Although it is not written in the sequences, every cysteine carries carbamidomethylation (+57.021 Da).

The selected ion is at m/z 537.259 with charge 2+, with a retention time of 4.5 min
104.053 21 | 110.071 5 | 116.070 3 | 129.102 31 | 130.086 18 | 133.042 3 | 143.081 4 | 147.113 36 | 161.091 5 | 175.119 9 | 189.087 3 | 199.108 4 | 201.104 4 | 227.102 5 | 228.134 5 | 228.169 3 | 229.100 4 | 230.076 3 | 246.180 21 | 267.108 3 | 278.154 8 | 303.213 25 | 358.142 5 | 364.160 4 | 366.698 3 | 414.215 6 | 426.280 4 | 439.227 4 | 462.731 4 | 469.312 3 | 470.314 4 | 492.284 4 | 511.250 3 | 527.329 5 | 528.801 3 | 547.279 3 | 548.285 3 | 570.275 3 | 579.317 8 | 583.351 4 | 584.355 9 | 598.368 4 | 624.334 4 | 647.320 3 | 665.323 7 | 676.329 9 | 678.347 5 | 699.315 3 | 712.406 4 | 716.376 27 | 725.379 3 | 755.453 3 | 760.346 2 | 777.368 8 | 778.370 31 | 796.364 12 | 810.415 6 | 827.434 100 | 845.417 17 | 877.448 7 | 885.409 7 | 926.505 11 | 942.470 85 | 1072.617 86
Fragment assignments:
m/z 147.113: y1 +K
m/z 278.154: y2 +M
m/z 492.284: y4 +TL
m/z 579.317: y5 +S
m/z 716.376: y6 +H
m/z 845.417: y7 +E
m/z 942.470: y8 +P
m/z 229.100: b2 +MP
m/z 358.142: b3 +E
m/z 796.364: b7
m/z 129.102: y1-H2O
m/z 130.086: y1-NH3
m/z 462.731: y8-H2O++
m/z 201.104: a2
m/z 364.160: PEH internal
m/z 439.227: HSTL internal
m/z 665.323: PEHSTL internal
m/z 104.053: immonium M
m/z 110.071: immonium H
Proposed peptide: MPEHSTLMK
Confidence in the match: 99%
Mods: none; Elemental formula: C45H76N12O14S2; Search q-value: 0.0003

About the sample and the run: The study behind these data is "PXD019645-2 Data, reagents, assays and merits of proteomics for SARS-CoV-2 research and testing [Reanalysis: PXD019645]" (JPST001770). Digestion was done with trypsin. MS/MS acquired on Orbitrap Fusion Lumos.